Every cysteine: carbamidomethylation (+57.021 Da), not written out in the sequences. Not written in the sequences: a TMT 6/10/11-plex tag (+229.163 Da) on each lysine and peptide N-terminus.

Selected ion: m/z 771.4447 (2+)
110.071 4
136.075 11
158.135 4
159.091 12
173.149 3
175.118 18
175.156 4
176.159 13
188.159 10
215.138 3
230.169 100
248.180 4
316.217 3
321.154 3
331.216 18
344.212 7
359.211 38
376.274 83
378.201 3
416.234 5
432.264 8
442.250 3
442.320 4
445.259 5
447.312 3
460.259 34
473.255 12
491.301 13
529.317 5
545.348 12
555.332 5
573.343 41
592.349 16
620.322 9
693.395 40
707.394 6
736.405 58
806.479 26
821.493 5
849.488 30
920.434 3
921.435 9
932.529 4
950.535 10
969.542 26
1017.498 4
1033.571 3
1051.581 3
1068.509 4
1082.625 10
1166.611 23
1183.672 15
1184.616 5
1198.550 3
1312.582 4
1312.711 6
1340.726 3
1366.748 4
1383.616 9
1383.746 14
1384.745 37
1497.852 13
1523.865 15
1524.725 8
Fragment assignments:
- 136.075: immonium Y
- 215.138: int TL
- 230.169: intact tag
- 331.216: a1
- 359.211: b1
- 376.274: y1
- 378.201: int TLY
- 432.264: a2
- 442.250: b2-H2O
- 460.259: b2
- 491.301: y2
- 545.348: a3
- 555.332: b3-H2O
- 573.343: b3
- 592.349: y3
- 693.395: y4
- 736.405: b4
- 806.479: y5
- 821.493: a5
- 849.488: b5
- 932.529: b6-H2O
- 950.535: b6
- 969.542: y6
- 1033.571: b7-H2O
- 1051.581: b7
- 1082.625: y7
- 1166.611: b8
- 1183.672: y8
Top candidate: ETLYITTDK 0.99
Mods: only the fixed ones
Monoisotopic mass: 1540.8754 Da
Mass error: -0.4 ppm
Matched intensity: 70%
Cleavages seen: 8 of 8
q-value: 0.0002
From protein: Uncharacterized protein (NEMVEDRAFT_v1g236748, A7RYG0)
Position in protein: 562-570

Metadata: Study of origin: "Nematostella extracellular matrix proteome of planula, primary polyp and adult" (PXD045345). The sample derives from Nematostella vectensis. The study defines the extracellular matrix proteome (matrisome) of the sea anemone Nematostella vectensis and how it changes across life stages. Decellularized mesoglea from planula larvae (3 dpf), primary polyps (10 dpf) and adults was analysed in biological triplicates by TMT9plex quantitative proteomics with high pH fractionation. Proteolysis was carried out with trypsin. Recorded on Q Exactive.